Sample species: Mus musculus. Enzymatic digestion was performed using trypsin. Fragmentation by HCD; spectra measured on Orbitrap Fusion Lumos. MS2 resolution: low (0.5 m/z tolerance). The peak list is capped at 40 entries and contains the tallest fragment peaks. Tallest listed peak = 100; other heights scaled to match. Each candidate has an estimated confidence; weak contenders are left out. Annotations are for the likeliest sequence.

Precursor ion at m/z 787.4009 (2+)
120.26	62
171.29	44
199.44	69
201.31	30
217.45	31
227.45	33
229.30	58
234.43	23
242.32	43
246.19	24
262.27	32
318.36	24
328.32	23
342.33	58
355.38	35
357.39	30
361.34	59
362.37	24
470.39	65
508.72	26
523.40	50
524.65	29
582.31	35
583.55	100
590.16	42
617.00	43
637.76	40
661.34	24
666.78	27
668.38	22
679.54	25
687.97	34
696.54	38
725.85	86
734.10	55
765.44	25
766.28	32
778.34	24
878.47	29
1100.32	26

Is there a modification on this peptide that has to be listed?
Yes. To report: carbamidomethylation on C9.

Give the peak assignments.
583.55 -> b5 | 470.39 -> b4 | 229.30 -> b2 | 342.33 -> b3 | 617.00 -> y11²⁺ | 696.54 -> b6 | 201.31 -> a2 | 878.47 -> y8 | 679.54 -> b6-NH3 | 778.34 -> prec-H2O²⁺ | 246.19 -> y2

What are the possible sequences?
DLLQLLGSC[+57.0215]QEAAR (confidence 99%)